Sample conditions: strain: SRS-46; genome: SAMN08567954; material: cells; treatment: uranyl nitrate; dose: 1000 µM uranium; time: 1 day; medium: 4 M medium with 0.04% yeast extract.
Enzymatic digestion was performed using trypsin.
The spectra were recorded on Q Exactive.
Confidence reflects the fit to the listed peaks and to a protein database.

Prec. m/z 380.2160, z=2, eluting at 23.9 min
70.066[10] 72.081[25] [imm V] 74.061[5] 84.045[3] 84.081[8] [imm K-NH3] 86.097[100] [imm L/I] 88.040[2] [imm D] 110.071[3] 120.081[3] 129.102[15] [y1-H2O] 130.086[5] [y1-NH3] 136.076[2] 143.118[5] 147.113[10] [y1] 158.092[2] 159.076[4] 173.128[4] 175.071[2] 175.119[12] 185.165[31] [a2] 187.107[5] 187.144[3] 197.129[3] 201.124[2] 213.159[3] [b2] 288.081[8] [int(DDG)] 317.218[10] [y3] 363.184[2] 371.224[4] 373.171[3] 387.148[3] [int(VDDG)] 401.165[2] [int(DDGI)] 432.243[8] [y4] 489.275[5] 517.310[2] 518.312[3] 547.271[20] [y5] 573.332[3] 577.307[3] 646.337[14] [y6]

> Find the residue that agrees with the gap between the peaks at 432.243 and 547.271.
Between the peaks lies a gap of 115.028, matching aspartate (D), for which the residue mass is 115.027.

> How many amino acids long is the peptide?
Number of residues: 7.

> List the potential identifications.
{"LVDDGIK": "highly likely, 95%"}

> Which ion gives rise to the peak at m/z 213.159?
The ion b2 gives the peak at m/z 213.159; it corresponds to the first 2 residues (LV), charge 1+.